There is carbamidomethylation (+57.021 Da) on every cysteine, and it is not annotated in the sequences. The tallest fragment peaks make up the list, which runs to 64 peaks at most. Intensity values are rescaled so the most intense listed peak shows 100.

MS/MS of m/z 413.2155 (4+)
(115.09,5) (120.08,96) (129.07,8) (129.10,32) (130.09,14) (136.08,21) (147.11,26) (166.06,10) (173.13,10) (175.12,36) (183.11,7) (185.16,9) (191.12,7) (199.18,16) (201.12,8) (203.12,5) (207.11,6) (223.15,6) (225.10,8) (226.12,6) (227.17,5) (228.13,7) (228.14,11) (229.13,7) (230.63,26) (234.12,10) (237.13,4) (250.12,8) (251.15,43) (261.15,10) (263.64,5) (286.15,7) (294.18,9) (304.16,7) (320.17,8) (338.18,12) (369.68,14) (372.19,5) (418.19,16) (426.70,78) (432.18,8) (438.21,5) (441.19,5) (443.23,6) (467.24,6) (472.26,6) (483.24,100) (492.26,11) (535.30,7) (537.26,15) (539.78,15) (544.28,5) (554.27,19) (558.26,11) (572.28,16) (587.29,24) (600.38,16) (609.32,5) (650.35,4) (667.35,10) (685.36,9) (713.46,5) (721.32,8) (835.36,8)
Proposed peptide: LHSFSLLNYDRER (0.99)
Modified residues: none; Monoisotopic mass: 1648.8322 Da; Bonds covered: 9 of 12; Species: Sparus aurata; Residues whose order the peaks leave open: L1-H2, F4-S5, Y9-D10
Fragment matches:
120.08 → imm. F
136.08 → imm. Y
173.13 → int(SL-CO)
175.12 → y1
183.11 → int(SL-H2O)
199.18 → int(LL-CO)
201.12 → int(SL)
223.15 → a2
225.10 → int(HS)
227.17 → int(LL)
228.13 → int(LN)
230.63 → y3 2+
234.12 → b4-H2O 2+
251.15 → b2
286.15 → y2-H2O
304.16 → y2
320.17 → b3-H2O
338.18 → b3
369.68 → y5 2+
418.19 → y6-NH3 2+
426.70 → y6 2+
443.23 → y3-NH3
467.24 → y11 3+
483.24 → y7 2+
539.78 → y8 2+
544.28 → a5
554.27 → b5-H2O
558.26 → y4-NH3
572.28 → b5
667.35 → b6-H2O
685.36 → b6
721.32 → y5-NH3
835.36 → y6-NH3
Probably mixed in: RAPFDLFENK/3 at m/z 412.88, with y1 147.11, b2 228.14, y2 261.15, b4 472.26, y4 537.26, b5 587.29, y5 650.35

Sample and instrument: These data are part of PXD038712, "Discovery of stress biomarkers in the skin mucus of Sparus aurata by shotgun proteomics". Organism of origin: Sparus aurata. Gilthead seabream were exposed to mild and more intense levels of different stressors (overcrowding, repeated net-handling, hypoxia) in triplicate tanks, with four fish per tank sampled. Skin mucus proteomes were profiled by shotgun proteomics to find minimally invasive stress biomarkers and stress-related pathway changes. Sample conditions: material: skin mucus; treatment: hypoxia. Proteolysis was carried out with trypsin. For these measurements the instrument was Q Exactive.